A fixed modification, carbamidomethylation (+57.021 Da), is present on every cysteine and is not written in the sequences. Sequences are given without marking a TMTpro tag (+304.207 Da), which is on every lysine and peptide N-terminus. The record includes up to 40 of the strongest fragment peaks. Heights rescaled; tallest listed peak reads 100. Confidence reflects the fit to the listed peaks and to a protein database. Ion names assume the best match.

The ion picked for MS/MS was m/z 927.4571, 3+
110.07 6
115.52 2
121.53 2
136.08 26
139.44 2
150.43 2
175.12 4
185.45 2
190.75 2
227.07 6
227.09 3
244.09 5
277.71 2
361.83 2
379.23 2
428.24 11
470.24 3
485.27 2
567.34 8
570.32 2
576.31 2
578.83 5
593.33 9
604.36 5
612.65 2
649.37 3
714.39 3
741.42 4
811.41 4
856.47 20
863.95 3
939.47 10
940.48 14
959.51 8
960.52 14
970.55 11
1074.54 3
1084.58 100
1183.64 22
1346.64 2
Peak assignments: 136.08 -> Y immonium | 939.47 -> b5 | 567.34 -> b2 | 959.51 -> y9 | 175.12 -> y1 | 811.41 -> b4 | 1074.54 -> y10
First choice: YVEDQYEAYLQDPTSVSEALR [fairly confident, 90%]
Mods: only the fixed ones
Formula: C117[13C]7H187N27[15N]2O43
Calculated monoisotopic mass: 2779.3513 Da
Intensity explained: 19%
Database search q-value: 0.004
Residues the ladder does not order: Y1-V2, E3-D4, Y6-Q11, P13-L20

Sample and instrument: Enzyme: trypsin. Recorded on Orbitrap Exploris 480. The software merged each recognised isotope cluster into one peak at charge 1.